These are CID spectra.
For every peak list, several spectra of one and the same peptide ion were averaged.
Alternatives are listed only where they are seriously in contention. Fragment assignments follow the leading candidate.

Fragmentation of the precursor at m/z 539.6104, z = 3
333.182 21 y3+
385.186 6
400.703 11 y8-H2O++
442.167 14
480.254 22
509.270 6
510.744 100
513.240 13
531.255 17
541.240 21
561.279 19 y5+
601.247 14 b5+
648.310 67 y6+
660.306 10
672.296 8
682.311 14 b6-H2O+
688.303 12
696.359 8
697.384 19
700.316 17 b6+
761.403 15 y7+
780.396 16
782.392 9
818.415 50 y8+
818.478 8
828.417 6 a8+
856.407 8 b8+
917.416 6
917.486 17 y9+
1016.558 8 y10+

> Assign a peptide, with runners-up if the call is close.
TSWPEVVGLSVEDAK
Confidence: 99%

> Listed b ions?
b5, b6 and b8.

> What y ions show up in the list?
y3, y5, y6, y7, y8, y9 and y10.

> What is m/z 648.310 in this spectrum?
m/z 648.310 is assigned as y6+, that is, the last 6 residues (SVEDAK), charge 1+.